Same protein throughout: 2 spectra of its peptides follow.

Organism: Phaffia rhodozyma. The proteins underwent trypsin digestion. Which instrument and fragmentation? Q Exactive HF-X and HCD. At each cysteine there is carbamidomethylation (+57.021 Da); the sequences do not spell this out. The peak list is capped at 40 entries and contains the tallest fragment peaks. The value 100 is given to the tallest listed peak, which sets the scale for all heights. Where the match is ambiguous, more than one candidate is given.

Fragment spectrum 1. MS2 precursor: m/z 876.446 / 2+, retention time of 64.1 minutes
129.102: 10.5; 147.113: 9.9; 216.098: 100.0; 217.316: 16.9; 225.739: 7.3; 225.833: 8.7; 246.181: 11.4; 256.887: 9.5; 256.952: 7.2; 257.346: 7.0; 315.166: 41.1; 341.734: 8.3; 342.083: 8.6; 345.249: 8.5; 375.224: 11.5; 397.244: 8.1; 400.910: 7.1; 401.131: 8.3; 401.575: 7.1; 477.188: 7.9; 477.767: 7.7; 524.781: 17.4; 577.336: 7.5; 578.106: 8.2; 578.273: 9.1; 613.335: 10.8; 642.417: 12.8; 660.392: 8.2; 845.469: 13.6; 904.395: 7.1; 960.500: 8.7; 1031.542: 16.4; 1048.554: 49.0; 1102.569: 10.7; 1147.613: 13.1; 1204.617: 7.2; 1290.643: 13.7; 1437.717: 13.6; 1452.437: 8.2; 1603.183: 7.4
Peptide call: SQVFSTAADGQTAIEVK [0.99]
Ions assigned:
m/z 147.113: y1
m/z 246.181: y2
m/z 375.224: y3
m/z 660.392: y6
m/z 845.469: y8
m/z 960.500: y9
m/z 1031.542: y10
m/z 1102.569: y11
m/z 1290.643: y13
m/z 1437.717: y14
m/z 216.098: b2
m/z 315.166: b3
m/z 129.102: y1-H2O

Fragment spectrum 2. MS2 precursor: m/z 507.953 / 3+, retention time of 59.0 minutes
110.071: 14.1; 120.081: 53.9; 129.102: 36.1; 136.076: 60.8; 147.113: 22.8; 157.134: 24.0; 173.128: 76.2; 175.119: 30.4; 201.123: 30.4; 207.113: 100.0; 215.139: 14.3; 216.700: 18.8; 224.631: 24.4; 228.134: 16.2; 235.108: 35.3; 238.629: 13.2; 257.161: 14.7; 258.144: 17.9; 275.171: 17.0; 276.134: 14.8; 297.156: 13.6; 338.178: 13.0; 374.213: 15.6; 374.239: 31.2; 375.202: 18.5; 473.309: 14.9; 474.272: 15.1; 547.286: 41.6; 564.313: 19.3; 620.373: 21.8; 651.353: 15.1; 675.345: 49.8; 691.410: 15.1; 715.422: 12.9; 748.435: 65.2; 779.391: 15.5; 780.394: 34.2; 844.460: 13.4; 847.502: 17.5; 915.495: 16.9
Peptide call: KYSPAQVGAFVVQK [0.99]
Ions assigned:
m/z 147.113: y1
m/z 275.171: y2
m/z 374.239: y3
m/z 473.309: y4
m/z 620.373: y5
m/z 691.410: y6
m/z 748.435: y7
m/z 847.502: y8
m/z 238.629: b4^2
m/z 547.286: b5
m/z 675.345: b6
m/z 338.178: b6^2
m/z 129.102: y1-H2O
m/z 257.161: y2-H2O
m/z 258.144: y2-NH3
m/z 228.134: internal QV
m/z 276.134: internal GAF
m/z 297.156: internal PAQ
m/z 375.202: internal VGAF
m/z 474.272: internal FVVQ
m/z 120.081: Imm-F
m/z 136.076: Imm-Y

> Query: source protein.
Iron-sulfur cluster biogenesis chaperone, mitochondrial (A0A0F7SJ87).

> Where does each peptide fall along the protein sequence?
KYSPAQVGAFVVQK (115-128), SQVFSTAADGQTAIEVK (424-440).

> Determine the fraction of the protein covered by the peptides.
The peptides cover 31 of the 635 residues, i.e. 5%.